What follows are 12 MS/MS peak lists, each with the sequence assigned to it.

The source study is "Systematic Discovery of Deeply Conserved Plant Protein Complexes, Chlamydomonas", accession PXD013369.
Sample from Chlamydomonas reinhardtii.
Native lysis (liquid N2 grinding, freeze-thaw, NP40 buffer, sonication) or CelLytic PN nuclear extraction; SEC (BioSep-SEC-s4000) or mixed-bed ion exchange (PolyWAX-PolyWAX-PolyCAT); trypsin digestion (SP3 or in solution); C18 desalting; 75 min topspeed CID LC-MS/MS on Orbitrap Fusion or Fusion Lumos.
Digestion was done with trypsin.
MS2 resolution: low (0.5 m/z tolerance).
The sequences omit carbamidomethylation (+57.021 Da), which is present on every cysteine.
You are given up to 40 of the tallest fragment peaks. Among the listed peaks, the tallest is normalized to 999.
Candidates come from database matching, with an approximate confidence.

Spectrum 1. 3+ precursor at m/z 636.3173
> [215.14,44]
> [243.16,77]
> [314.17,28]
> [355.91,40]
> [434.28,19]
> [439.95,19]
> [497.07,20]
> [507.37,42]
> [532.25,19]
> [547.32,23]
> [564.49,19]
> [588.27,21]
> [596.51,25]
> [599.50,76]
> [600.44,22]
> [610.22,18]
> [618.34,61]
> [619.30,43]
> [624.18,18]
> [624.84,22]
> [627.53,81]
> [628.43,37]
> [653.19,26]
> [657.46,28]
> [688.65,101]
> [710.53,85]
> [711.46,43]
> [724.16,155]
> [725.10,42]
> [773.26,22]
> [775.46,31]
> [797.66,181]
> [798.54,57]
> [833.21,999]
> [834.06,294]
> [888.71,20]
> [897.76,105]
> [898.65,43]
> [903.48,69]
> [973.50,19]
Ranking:
1. LEAFAAELEASGDKEGAAK: 90%
Intensity explained: 57%
Observed mass: 1905.930 Da
Peak assignments: 215.14: a2; 243.16: b2; 314.17: b3; 532.25: b5; 588.27: y12²⁺; 688.65: y14²⁺; 724.16: y15²⁺; 775.46: y8; 797.66: y16²⁺; 833.21: y17²⁺; 897.76: y18²⁺

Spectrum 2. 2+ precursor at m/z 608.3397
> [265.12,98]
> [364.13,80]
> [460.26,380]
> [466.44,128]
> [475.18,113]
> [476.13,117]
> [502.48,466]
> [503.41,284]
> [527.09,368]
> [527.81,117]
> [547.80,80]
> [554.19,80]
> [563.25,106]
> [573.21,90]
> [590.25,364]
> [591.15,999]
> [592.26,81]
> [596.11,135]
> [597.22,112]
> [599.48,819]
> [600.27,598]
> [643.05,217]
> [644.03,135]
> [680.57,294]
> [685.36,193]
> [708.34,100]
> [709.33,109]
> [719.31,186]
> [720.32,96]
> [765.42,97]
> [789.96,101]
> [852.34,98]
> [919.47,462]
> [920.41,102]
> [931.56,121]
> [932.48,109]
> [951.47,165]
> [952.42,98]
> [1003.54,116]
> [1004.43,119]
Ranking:
1. VINGIQTSDLR: 90%
Intensity explained: 36%
Observed mass: 1214.665 Da
Peak assignments: 502.48: y9²⁺; 573.21: y5-H2O; 591.15: y5; 592.26: y5 isotope; 599.48: p-H2O²⁺; 708.34: b7-H2O; 709.33: b7-NH3; 719.31: y6; 720.32: y6 isotope; 1003.54: y9

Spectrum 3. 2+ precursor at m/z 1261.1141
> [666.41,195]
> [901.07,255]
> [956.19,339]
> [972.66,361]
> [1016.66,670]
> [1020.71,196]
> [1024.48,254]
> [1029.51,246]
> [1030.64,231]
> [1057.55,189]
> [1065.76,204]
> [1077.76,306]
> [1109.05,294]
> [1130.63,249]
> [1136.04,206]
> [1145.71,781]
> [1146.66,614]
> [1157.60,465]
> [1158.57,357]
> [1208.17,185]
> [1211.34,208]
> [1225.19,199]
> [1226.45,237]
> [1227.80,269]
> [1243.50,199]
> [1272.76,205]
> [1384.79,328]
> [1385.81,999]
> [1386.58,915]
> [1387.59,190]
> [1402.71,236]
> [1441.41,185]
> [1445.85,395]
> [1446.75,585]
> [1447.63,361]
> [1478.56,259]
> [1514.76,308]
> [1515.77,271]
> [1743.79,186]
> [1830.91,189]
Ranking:
1. YVEADLSGGDLEDKYAEVHAAIR: 90%
Intensity explained: 22%
Observed mass: 2520.214 Da
Peak assignments: 666.41: y6; 972.66: y18²⁺; 1029.51: y9; 1065.76: y20²⁺; 1157.60: y10; 1158.57: y10 isotope; 1272.76: y11; 1514.76: y13; 1515.77: y13 isotope; 1743.79: y16; 1830.91: y17

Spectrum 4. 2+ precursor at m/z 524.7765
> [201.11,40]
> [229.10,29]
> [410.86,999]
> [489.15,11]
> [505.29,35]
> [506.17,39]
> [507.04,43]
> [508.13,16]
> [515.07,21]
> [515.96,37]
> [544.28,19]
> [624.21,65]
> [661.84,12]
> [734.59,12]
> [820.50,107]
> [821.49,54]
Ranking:
1. DIPFAPFNK: 90%
Intensity explained: 86%
Observed mass: 1047.538 Da
Peak assignments: 201.11: a2; 229.10: b2; 410.86: y7²⁺; 505.29: y4; 515.96: p-H2O²⁺; 544.28: b5; 820.50: y7; 821.49: y7 isotope

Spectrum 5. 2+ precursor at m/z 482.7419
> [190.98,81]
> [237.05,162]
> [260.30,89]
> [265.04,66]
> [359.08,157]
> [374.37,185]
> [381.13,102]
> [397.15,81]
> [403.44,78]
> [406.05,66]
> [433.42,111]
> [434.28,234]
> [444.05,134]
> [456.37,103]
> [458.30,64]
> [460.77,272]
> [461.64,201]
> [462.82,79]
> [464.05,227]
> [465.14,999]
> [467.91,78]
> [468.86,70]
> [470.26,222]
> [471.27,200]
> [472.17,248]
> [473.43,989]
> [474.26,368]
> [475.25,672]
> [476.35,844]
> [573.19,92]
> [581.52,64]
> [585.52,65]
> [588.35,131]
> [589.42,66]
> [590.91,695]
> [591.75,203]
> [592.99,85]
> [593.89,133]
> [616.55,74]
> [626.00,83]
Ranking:
1. ESCITNLK: 98%
Intensity explained: 30%
Observed mass: 963.469 Da
Peak assignments: 260.30: y2; 359.08: b3-H2O; 374.37: y3; 458.30: y4-NH3; 472.17: b4-H2O; 473.43: p-H2O²⁺; 475.25: y4; 573.19: b5-H2O; 588.35: y5; 589.42: y5 isotope

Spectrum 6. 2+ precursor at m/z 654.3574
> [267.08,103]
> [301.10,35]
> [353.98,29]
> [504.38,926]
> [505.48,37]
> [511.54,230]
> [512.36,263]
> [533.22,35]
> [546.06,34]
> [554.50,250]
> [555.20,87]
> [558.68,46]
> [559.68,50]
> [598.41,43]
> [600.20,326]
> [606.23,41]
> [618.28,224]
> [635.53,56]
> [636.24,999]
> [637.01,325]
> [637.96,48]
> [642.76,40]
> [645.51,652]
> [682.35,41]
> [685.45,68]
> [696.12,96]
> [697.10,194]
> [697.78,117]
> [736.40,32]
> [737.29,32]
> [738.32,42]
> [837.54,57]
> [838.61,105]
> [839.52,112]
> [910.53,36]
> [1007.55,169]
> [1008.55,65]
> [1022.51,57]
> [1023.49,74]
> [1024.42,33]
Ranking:
1. QATPPGASPAALAR: 90%
Intensity explained: 36%
Observed mass: 1306.700 Da
Peak assignments: 301.10: b3; 504.38: y11²⁺; 555.20: y12²⁺; 598.41: y6; 606.23: b7-NH3; 645.51: p-H2O²⁺; 682.35: a8; 685.45: y7; 738.32: y8-H2O; 910.53: y10; 1007.55: y11; 1008.55: y11 isotope

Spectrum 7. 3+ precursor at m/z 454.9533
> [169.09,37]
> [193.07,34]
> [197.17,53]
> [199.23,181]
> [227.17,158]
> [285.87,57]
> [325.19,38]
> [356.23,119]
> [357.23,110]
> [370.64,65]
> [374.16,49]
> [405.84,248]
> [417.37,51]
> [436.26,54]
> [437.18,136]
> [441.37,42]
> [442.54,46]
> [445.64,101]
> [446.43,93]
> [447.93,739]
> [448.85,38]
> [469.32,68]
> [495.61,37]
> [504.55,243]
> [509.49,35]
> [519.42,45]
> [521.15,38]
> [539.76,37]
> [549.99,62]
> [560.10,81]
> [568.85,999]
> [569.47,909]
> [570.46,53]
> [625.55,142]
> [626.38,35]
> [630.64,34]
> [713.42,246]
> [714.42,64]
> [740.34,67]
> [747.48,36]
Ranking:
1. LLEIPGAVPAVKR: 99%
Intensity explained: 50%
Observed mass: 1361.838 Da
Peak assignments: 199.23: a2; 227.17: b2; 356.23: b3; 445.64: b9²⁺; 447.93: y9²⁺; 469.32: b4; 504.55: y10²⁺; 560.10: y11-H2O²⁺; 568.85: y11²⁺; 625.55: y12²⁺

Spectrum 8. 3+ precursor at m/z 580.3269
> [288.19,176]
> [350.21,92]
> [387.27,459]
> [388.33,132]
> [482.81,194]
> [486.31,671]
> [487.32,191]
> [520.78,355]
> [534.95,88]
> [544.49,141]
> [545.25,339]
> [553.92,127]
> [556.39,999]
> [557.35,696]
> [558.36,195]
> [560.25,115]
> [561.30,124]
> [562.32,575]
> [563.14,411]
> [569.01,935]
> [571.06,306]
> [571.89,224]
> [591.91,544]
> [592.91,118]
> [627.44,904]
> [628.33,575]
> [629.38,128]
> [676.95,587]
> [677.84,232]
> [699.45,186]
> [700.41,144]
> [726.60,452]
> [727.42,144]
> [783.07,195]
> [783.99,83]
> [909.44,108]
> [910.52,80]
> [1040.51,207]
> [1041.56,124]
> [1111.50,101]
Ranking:
1. IPAVWGIDGMAAAVVLR: 99%
Intensity explained: 58%
Observed mass: 1737.959 Da
Peak assignments: 288.19: y2; 350.21: y7²⁺; 387.27: y3; 388.33: y3 isotope; 486.31: y4; 487.32: y4 isotope; 520.78: b10²⁺; 556.39: b11²⁺; 557.35: y5; 591.91: b12²⁺; 627.44: b13²⁺; 676.95: b14²⁺; 699.45: y7; 726.60: b15²⁺; 783.07: b16²⁺; 909.44: b9; 910.52: b9 isotope; 1040.51: b10; 1041.56: b10 isotope; 1111.50: b11

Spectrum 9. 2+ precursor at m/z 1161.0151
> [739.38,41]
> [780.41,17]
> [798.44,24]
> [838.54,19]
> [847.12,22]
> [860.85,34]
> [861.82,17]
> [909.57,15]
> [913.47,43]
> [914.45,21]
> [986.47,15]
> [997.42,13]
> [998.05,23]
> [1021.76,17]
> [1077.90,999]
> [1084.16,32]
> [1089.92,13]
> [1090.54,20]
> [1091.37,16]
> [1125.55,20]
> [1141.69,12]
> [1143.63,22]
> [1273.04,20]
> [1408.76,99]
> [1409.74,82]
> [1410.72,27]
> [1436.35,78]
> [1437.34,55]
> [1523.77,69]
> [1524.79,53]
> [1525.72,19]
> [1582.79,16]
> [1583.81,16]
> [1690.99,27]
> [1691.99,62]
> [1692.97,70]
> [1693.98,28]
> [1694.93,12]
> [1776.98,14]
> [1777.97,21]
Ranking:
1. AAGGACGPGVDPSDEAAVCGSLFR: 90%
Intensity explained: 24%
Observed mass: 2320.016 Da
Peak assignments: 739.38: y6; 780.41: b10-H2O; 798.44: b10; 838.54: y7; 909.57: y8; 913.47: b11; 914.45: b11 isotope; 1125.55: y23²⁺; 1408.76: y13; 1409.74: y13 isotope; 1523.77: y14; 1524.79: y14 isotope; 1582.79: b18; 1583.81: b18 isotope

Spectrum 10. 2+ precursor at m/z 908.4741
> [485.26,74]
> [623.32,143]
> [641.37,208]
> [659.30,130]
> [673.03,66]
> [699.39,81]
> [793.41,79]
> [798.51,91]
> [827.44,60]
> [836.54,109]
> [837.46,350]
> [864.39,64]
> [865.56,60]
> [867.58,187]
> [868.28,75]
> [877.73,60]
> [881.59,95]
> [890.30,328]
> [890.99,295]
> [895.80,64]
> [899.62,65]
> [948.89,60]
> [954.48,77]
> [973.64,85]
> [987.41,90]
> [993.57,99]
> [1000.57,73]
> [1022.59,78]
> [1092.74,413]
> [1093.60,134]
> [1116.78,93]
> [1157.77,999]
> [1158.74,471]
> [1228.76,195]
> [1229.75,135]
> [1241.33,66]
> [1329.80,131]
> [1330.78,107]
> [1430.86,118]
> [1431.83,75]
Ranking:
1. AWGATTAPYVVTLYFR: 90%
Intensity explained: 48%
Observed mass: 1814.934 Da
Peak assignments: 485.26: y3; 641.37: b7-H2O; 659.30: b7; 699.39: y5; 798.51: y6; 899.62: p-H2O²⁺; 1000.57: b10-H2O; 1157.77: y9; 1158.74: y9 isotope; 1228.76: y10; 1229.75: y10 isotope; 1329.80: y11; 1330.78: y11 isotope; 1430.86: y12; 1431.83: y12 isotope

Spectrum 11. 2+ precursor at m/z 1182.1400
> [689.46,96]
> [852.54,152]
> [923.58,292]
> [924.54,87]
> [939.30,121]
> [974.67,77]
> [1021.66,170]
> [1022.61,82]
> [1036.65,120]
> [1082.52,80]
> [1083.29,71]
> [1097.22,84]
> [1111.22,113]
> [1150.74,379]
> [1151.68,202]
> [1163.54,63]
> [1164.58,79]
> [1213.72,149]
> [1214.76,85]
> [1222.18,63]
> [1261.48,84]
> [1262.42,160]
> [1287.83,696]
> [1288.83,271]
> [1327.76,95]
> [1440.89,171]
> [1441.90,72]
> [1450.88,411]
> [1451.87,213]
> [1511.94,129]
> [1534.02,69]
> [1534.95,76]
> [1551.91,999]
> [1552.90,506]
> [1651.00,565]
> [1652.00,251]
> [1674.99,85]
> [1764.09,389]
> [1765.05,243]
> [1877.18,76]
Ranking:
1. GISSAAILVTYHNIAYTQALTR: 99%
Intensity explained: 88%
Observed mass: 2362.265 Da
Peak assignments: 689.46: y6; 852.54: y7; 923.58: y8; 924.54: y8 isotope; 939.30: y16²⁺; 974.67: y17²⁺; 1036.65: y9; 1097.22: y20²⁺; 1150.74: y10; 1151.68: y10 isotope; 1213.72: b12; 1214.76: b12 isotope; 1287.83: y11; 1288.83: y11 isotope; 1327.76: b13; 1440.89: b14; 1441.90: b14 isotope; 1450.88: y12; 1451.87: y12 isotope; 1511.94: b15; 1534.02: y13-H2O; 1534.95: y13-NH3; 1551.91: y13; 1552.90: y13 isotope; 1651.00: y14; 1652.00: y14 isotope; 1674.99: b16; 1764.09: y15; 1765.05: y15 isotope; 1877.18: y16

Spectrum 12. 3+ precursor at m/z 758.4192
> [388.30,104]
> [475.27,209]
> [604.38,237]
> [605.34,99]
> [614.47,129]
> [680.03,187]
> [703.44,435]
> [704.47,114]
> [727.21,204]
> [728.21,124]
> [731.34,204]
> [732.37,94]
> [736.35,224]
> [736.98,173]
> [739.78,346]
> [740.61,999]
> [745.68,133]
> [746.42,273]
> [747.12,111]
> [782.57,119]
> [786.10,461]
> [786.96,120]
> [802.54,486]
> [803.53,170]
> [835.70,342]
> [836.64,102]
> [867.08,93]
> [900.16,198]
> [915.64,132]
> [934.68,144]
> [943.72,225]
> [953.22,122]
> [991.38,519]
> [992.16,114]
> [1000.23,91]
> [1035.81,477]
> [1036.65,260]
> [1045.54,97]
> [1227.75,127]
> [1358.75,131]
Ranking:
1. LALATALQSATADMIVVESLAGK: 99%
Intensity explained: 67%
Observed mass: 2272.236 Da
Peak assignments: 388.30: y4; 475.27: y5; 604.38: y6; 605.34: y6 isotope; 614.47: b13²⁺; 680.03: b14²⁺; 703.44: y7; 704.47: y7 isotope; 736.35: b15²⁺; 746.42: y15²⁺; 782.57: b8; 786.10: b16²⁺; 802.54: y8; 803.53: y8 isotope; 835.70: b17²⁺; 867.08: y17²⁺; 900.16: b18²⁺; 915.64: y9; 934.68: b19-H2O²⁺; 943.72: b19²⁺; 953.22: y19²⁺; 991.38: b20-H2O²⁺; 1000.23: b20²⁺; 1035.81: b21²⁺; 1045.54: y21²⁺; 1227.75: b13; 1358.75: b14